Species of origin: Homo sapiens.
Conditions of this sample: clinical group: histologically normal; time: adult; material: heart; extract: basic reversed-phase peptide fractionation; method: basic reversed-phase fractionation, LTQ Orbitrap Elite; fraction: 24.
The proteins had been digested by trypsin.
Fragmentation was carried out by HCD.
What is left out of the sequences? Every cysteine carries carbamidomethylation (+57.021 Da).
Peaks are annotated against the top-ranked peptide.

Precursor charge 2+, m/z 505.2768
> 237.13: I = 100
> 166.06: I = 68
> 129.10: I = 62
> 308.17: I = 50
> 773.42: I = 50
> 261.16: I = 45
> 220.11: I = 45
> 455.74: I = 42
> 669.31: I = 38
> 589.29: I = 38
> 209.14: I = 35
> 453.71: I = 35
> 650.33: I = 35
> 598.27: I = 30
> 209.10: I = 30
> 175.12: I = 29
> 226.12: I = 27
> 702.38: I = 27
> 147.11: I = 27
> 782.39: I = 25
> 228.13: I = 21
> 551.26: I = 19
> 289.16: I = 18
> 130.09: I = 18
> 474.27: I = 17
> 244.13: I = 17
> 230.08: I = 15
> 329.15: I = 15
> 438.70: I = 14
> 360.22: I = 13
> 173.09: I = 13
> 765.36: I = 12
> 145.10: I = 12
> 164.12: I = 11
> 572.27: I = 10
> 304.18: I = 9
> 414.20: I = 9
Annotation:
y1: 147.11
y2: 261.16
y3: 360.22
y4: 474.27
y5: 589.29
y6: 702.38
y7: 773.42
y8(2+): 455.74
b2: 237.13
b3: 308.17
b6: 650.33
y1-18: 129.10
y1-17: 130.09
y2-17: 244.13
y5-17: 572.27
a2: 209.14
internal HA: 209.10
internal N[Deamidated]N: 230.08
internal N[Deamidated]NV: 329.15
internal ALN[Deamidated]N: 414.20
Proposed peptides: {"VHALN[Deamidated]NVNK": "65%", "VHALNN[Deamidated]VNK": "35%"}
Source protein: Dystrophin (DMD, P11532)
Position in protein: 71-79
Measured neutral mass: 1008.539 Da